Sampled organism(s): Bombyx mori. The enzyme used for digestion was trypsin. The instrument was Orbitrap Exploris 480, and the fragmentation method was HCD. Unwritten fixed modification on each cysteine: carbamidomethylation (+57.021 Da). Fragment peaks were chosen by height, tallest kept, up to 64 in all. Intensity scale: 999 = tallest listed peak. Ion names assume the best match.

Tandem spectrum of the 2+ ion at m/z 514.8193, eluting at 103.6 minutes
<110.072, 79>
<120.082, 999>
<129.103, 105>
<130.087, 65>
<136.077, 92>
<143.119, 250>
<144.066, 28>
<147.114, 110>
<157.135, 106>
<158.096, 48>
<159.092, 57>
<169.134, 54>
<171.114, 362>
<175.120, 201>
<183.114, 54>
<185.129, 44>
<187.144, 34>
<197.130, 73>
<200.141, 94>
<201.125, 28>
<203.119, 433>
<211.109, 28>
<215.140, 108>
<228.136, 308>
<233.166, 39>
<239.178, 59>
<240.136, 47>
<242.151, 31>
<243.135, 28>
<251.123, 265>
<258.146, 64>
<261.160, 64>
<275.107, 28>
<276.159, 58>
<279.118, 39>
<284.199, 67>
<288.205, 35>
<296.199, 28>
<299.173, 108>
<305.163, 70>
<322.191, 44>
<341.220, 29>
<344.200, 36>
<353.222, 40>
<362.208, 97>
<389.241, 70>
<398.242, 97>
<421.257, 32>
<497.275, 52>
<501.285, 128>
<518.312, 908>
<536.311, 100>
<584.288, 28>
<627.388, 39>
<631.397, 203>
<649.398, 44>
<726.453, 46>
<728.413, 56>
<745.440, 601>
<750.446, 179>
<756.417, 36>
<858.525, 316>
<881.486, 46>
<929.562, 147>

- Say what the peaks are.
  175.120 (y1), 322.191 (y2), 421.257 (y3), 518.312 (y4), 631.397 (y5), 745.440 (y6), 858.525 (y7), 929.562 (y8), 171.114 (b2), 284.199 (b3), 398.242 (b4), 158.096 (y1-NH3), 305.163 (y2-NH3), 501.285 (y4-NH3), 728.413 (y6-NH3), 143.119 (a2), 157.135 (AI-CO internal), 169.134 (PV-CO internal), 185.129 (AI internal), 197.130 (PV internal), 200.141 (IN-CO internal), 228.136 (IN internal), 299.173 (AIN internal), 341.220 (INI internal), 344.200 (PVF internal), 120.082 (F immonium)

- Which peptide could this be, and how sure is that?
  VAINIPVFR
Certainty: 0.99

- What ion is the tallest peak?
  m/z: 120.082 | Ion: F immonium | Description: the immonium ion of phenylalanine

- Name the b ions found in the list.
  b2, b3 and b4.

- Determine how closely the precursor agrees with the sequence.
  Error +6.0 ppm vs. calculated m/z 514.8162.

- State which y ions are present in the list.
  y1, y2, y3, y4, y5, y6, y7 and y8.